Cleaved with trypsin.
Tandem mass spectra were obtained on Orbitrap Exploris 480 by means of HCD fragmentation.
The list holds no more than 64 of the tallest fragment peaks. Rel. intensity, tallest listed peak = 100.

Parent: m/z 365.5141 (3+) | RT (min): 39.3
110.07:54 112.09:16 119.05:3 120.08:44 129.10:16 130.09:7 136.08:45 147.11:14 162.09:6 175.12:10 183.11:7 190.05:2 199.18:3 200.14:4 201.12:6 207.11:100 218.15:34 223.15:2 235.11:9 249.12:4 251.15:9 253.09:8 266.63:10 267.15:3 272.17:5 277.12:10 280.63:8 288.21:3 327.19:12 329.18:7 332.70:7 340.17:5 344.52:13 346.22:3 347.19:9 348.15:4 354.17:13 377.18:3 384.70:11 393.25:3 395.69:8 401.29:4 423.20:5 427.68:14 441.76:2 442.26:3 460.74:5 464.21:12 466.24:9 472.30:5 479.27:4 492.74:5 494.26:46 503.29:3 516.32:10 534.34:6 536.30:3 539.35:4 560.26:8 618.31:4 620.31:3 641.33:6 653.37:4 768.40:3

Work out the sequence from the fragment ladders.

The precursor has m/z 365.5141 and charge 3+, which gives a neutral mass of 1093.520 Da.

y ions: C-terminus first, starting mass water plus a proton (19.018):
y1 175.12: +156.10 = R
y2 288.21: +113.09 = L/I
y3 401.29: +113.08 = L/I
y4 516.32: +115.03 = D
y5 653.37: +137.05 = H
y6 768.40: +115.03 = D
From the last y ion to the whole peptide (MH+): 326.13 = tentatively Y + Y

These singly charged ions give only part of the sequence: <gap 326.13>DHDLLR. Read L as L or I.

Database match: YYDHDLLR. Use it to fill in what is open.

326.13: YY, 326.127 by calculation
Its calculated mass is 1093.519 Da, and the precursor gives 1093.520.

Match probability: 99%
Labelled peaks: y1 175.12, y2 288.21, y3 401.29, y4 516.32, y5 653.37, y5^2+ 327.19, y6 768.40, y6^2+ 384.70, y7^2+ 466.24, H immonium 110.07, R-NH3 immonium 112.09, Y immonium 136.08